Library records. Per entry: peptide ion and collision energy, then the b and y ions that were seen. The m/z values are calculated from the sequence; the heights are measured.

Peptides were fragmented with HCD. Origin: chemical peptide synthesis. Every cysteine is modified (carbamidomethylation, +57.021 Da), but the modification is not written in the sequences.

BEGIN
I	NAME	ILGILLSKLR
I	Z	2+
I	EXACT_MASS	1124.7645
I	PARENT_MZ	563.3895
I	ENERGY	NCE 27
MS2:
175.119; 8 [y1]
227.175; 36 [b2]
284.197; 45 [b3]
288.203; 6 [y2]
365.253; 6 [y6++]
397.281; 27 [b4]
416.298; 7 [y3]
421.795; 9 [y7++]
450.305; 75 [y8++]
503.330; 30 [y4]
506.848; 56 [y9++]
510.365; 15 [b5]
616.414; 41 [y5]
623.449; 6 [b6]
729.498; 81 [y6]
842.582; 7 [y7]
899.604; 100 [y8]
1012.688; 9 [y9]
END

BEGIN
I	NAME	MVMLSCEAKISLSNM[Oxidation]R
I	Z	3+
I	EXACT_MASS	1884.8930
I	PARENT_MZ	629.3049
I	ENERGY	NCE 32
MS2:
175.119; 10 [y1]
231.116; 91 [b2]
322.154; 1 [y2]
362.157; 21 [b3]
436.197; 5 [y3]
475.241; 3 [b4]
482.766; 3 [y8++]
518.284; 2 [y9++]
523.229; 21 [y4]
562.273; 1 [b5]
582.806; 3 [y10++]
636.313; 11 [y5]
662.821; 12 [y11++]
706.337; 57 [y12++]
723.345; 45 [y6]
762.879; 41 [y13++]
828.399; 100 [y14++]
836.429; 31 [y7]
877.934; 17 [y15++]
922.383; 1 [b8]
964.524; 11 [y8]
1035.562; 7 [y9]
1164.604; 5 [y10]
1324.635; 2 [y11]
1411.667; 2 [y12]
END

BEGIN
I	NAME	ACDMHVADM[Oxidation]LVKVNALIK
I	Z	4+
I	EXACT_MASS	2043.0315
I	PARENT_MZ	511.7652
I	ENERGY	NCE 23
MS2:
147.113; 9 [y1]
232.075; 16 [b2]
260.197; 3 [y2]
308.104; 7 [b5++]
347.102; 7 [b3]
357.639; 6 [b6++]
477.286; 1 [y13+++]
522.973; 8 [y14+++]
524.188; 3 [b9++]
566.653; 23 [y15+++]
572.860; 4 [y10++]
604.995; 100 [y16+++]
615.201; 5 [b5]
630.373; 6 [y11++]
657.429; 4 [y6]
658.339; 95 [y17+++]
665.892; 18 [y12++]
715.426; 12 [y13++]
783.955; 3 [y14++]
785.524; 4 [y7]
836.386; 3 [b15++]
892.928; 1 [b16++]
END

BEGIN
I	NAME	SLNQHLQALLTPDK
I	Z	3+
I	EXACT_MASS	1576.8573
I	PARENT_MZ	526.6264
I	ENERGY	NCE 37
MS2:
147.113; 17 [y1]
201.123; 17 [b2]
262.140; 21 [y2]
315.166; 1 [b3]
359.193; 100 [y3]
443.225; 1 [b4]
460.240; 31 [y4]
559.819; 1 [b10++]
568.327; 11 [y10++]
573.324; 12 [y5]
580.284; 5 [b5]
686.408; 7 [y6]
689.378; 5 [y12++]
693.368; 7 [b6]
757.445; 12 [y7]
821.426; 4 [b7]
885.504; 10 [y8]
892.464; 7 [b8]
998.588; 12 [y9]
1005.548; 2 [b9]
1135.647; 6 [y10]
END

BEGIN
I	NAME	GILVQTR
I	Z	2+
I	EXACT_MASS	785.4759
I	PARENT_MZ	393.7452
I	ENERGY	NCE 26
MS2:
171.113; 23 [b2]
175.119; 3 [y1]
252.150; 1 [y4++]
276.167; 5 [y2]
284.197; 11 [b3]
308.692; 7 [y5++]
404.225; 45 [y3]
503.294; 61 [y4]
616.378; 100 [y5]
END

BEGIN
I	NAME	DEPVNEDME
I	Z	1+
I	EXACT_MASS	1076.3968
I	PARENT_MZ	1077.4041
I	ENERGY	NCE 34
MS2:
148.060; 9 [y1]
245.077; 43 [b2]
279.101; 11 [y2]
342.130; 32 [b3]
394.128; 7 [y3]
441.198; 10 [b4]
555.241; 100 [b5]
637.213; 3 [y5]
684.284; 10 [b6]
833.335; 31 [y7]
END

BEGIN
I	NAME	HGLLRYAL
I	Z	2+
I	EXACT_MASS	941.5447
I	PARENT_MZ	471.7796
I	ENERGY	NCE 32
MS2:
132.102; 4 [y1]
195.088; 21 [b2]
203.139; 2 [y2]
289.182; 6 [b5++]
308.172; 5 [b3]
370.714; 3 [b6++]
406.232; 8 [b7++]
421.256; 2 [b4]
522.303; 4 [y4]
635.388; 14 [y5]
748.472; 22 [y6]
805.493; 100 [y7]
811.457; 2 [b7]
END

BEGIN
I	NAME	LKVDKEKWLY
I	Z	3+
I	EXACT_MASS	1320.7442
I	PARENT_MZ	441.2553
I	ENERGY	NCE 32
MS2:
182.081; 100 [y1]
242.186; 20 [b2]
295.165; 16 [y2]
341.255; 6 [b3]
456.282; 6 [b4]
491.256; 6 [y7++]
514.300; 39 [b8++]
540.790; 13 [y8++]
604.837; 24 [y9++]
609.340; 10 [y4]
713.419; 7 [b6]
738.382; 9 [y5]
866.477; 7 [y6]
981.504; 9 [y7]
1027.594; 7 [b8]
END